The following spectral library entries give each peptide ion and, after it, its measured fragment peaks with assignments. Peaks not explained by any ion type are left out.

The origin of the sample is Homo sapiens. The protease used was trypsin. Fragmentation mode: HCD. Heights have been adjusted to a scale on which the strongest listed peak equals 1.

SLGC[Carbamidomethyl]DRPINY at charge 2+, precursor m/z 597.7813
133.043   0.028 (imm C(cam)), 136.076   0.187 (imm Y), 173.128   1.000 (a2), 182.081   0.092 (y1), 183.149   0.018 (int PI-CO), 201.123   0.221 (b2)
211.143   0.015 (int PI), 218.058   0.013 (int GC[Carbamidomethyl]), 240.134   0.014 (b3-H2O), 258.145   0.021 (b3), 279.097   0.069 (y2-NH3), 296.124   0.084 (y2)
384.678   0.020 (b7-H2O++), 506.260   0.025 (y4), 507.243   0.013 (b9++), 662.360   0.056 (y5), 689.301   0.046 (b6), 777.389   0.088 (y6)
871.444   0.097 (a8), 899.441   0.078 (b8), 937.414   0.084 (y7), 977.417   0.033 (y8-NH3), 994.439   0.758 (y8), 1013.483   0.061 (b9)
P(correct): 0.99

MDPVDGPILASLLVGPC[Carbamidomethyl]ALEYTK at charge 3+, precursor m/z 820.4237
102.055   0.089 (imm E), 104.053   0.107 (imm M), 129.102   0.166 (y1-H2O), 130.086   0.139 (y1-NH3), 136.075   0.207 (imm Y), 147.112   0.216 (y1)
155.082   0.101 (int GP), 169.134   0.142 (int PV-CO), 173.128   0.096 (int SL-CO), 185.129   0.083 (int LA), 197.129   0.120 (int PV), 199.180   0.307 (int IL-CO)
201.124   0.125 (int SL), 227.175   0.223 (int IL), 247.075   0.211 (b2), 248.159   0.117 (y2), 254.149   0.139 (int VGP), 312.154   0.194 (int DPV)
411.217   0.133 (y3), 491.238   0.324 (y8++), 519.751   0.156 (y9++), 540.265   0.258 (y4), 579.313   0.123 (int PVDGPI), 653.349   0.091 (y5)
724.391   0.156 (y6), 825.379   0.220 (b8), 884.413   0.120 (y7), 938.465   0.140 (b9), 981.468   0.568 (y8), 1009.499   0.116 (b10)
1038.491   1.000 (y9), 1078.522   0.243 (b11-H2O), 1096.531   0.121 (b11), 1137.559   0.420 (y10), 1191.611   0.094 (b12-H2O), 1209.611   0.103 (b12)
1250.651   0.103 (y11)
P(correct): 0.99

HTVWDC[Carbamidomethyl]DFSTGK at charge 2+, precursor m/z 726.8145
110.071   1.000 (imm H), 120.081   0.131 (imm F), 129.102   0.508 (y1-H2O), 130.086   0.107 (y1-NH3), 147.113   0.181 (y1), 204.134   0.224 (y2)
211.119   0.108 (a2), 239.113   0.668 (b2), 287.171   0.080 (y3-H2O), 305.182   0.190 (y3), 338.181   0.124 (b3), 392.214   0.166 (y4)
539.284   0.215 (y5), 717.806   0.664 (parent-H2O++), 814.336   0.149 (y7), 896.332   0.097 (b7-H2O), 914.344   0.117 (b7), 929.365   0.154 (y8)
1115.446   0.317 (y9), 1214.514   0.348 (y10), 1315.564   0.196 (y11)
P(correct): 0.99

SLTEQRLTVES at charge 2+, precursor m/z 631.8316
102.055   0.225 (imm E), 106.050   0.132 (y1), 173.128   1.000 (a2), 201.123   0.553 (b2), 215.139   0.067 (int LT), 217.082   0.580 (y2-H2O)
229.118   0.155 (int VE), 231.098   0.072 (int TE), 235.092   0.080 (y2), 302.171   0.084 (b3), 456.248   0.144 (b8-H2O++), 465.254   0.061 (b8++)
570.305   0.063 (b10-H2O++), 704.387   0.081 (y6), 715.378   0.115 (b6), 800.457   0.072 (a7), 828.454   0.174 (b7), 832.451   0.146 (y7)
911.500   0.115 (b8-H2O), 929.506   0.256 (b8), 961.491   0.179 (y8), 1000.580   0.156 (a9), 1028.573   0.241 (b9), 1044.526   0.065 (y9-H2O)
1062.540   0.477 (y9)
P(correct): 0.99